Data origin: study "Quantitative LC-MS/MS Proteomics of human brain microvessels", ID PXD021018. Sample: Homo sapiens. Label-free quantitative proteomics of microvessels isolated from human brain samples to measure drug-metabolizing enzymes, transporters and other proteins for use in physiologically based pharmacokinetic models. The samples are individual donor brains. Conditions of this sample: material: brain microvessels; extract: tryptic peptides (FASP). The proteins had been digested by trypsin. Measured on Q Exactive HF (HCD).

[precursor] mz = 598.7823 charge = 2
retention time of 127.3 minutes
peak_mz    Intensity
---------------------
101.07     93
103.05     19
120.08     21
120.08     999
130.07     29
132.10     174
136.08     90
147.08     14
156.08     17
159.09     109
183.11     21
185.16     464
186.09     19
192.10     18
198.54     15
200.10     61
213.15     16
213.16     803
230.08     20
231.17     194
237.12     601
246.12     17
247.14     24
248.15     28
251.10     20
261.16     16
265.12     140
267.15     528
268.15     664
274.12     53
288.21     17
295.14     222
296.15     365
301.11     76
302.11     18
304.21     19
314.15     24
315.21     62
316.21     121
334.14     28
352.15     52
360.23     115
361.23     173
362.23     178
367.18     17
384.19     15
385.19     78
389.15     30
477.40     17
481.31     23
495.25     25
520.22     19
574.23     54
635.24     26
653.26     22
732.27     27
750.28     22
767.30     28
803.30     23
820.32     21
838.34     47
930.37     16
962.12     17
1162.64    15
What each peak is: 132.10 = y1 | 231.17 = y2 | 265.12 = b2 | 352.15 = b3 | 653.26 = b5 | 767.30 = b6 | 838.34 = b7 | 213.16 = y2-H2O | 334.14 = b3-H2O | 520.22 = b4-H2O | 635.24 = b5-H2O | 750.28 = b6-NH3 | 820.32 = b7-H2O | 237.12 = a2 | 301.11 = internal DNA | 314.15 = internal NAQ | 389.15 = internal SWD | 101.07 = imm Q | 136.08 = imm Y | 159.09 = imm W
ID: TYSWDNAQVI (confidence 0.50); alternatively TYSWDNAQVL (confidence 0.50)